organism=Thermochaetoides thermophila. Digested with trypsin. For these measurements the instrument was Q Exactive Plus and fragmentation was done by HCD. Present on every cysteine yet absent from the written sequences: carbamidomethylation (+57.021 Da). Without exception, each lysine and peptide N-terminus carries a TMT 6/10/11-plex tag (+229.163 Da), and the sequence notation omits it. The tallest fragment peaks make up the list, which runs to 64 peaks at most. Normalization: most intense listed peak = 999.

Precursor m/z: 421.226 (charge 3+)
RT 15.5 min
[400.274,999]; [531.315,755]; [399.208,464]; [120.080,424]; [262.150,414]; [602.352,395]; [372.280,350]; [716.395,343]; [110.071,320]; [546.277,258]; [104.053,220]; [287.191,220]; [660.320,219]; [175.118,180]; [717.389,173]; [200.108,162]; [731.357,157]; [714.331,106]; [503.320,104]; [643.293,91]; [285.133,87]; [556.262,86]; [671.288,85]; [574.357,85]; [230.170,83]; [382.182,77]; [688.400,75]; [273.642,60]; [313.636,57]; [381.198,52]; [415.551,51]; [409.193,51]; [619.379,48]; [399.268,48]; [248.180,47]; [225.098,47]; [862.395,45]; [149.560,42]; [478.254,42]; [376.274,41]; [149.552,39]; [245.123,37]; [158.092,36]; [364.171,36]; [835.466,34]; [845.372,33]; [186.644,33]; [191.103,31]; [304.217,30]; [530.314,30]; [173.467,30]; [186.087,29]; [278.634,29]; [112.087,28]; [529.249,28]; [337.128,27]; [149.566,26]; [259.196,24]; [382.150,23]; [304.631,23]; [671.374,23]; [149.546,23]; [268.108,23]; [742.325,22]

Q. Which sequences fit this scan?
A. GIMANFHSR, high

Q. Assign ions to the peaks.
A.
175.118: y1 +R
262.150: y2 +S
399.208: y3 +H
200.108: y3++
546.277: y4 +F
273.642: y4++
660.320: y5 +N
731.357: y6 +A
862.395: y7 +M
287.191: b1 +G
400.274: b2 +I
531.315: b3 +M
602.352: b4 +A
716.395: b5 +N
158.092: y1-NH3
245.123: y2-NH3
381.198: y3-H2O
382.182: y3-NH3
191.103: y3-H2O++
529.249: y4-NH3
643.293: y5-NH3
714.331: y6-NH3
845.372: y7-NH3
259.196: a1
372.280: a2
503.320: a3
574.357: a4
688.400: a5
415.551: precursor-NH3+++
186.087: int. AN
225.098: int. HS
285.133: int. FH
104.053: imm. M
110.071: imm. H
112.087: imm. R-NH3
120.080: imm. F
230.170: whole tag

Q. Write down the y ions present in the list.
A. y1, y2, y3, y4, y5, y6 and y7.

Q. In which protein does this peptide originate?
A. Uncharacterized protein (CTHT_0057340, G0SCI4, Chaetomium thermophilum), residues 372 to 380.